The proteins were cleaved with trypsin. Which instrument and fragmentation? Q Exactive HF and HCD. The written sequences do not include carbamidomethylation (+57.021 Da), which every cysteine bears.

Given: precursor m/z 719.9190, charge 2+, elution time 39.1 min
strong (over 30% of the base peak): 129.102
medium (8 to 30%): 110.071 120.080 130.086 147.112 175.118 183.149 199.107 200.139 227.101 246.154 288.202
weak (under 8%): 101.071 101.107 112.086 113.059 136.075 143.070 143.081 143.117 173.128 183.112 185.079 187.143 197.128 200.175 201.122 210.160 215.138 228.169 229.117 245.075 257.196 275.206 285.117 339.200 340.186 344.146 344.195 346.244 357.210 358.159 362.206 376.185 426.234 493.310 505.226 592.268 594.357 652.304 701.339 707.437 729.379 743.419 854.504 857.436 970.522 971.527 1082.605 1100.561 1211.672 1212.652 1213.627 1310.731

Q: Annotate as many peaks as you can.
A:
101.107 → a1+
120.080 → immonium F
129.102 → y1-H2O+
130.086 → y1-NH3+
147.112 → y1+
200.175 → a2+
210.160 → b2-H2O+
228.169 → b2+
257.196 → y2-H2O+
275.206 → y2+
339.200 → b3-H2O+
340.186 → b3-NH3+
344.146 → internal VED
344.195 → internal FLT-H2O
346.244 → y3+
357.210 → b3+
358.159 → internal EDL
362.206 → internal FLT
376.185 → internal DLF
493.310 → y4+
505.226 → internal EDLF
594.357 → y5+
707.437 → y6+
854.504 → y7+
1082.605 → y9+
1211.672 → y10+
1310.731 → y11+

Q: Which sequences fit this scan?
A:
1. KVEDLFLTFAKK | very strong

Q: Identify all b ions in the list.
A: b2 and b3.

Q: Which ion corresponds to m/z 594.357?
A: mz=594.357; ion=y5+; description=the last 5 residues (TFAKK), charge 1+

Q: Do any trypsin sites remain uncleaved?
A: The missed-cleavage count is 2, with no cut after K1 and K11.

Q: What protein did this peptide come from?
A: Spectrin alpha chain, non-erythrocytic 1 (Sptan1, P16546), residues 2088 to 2099.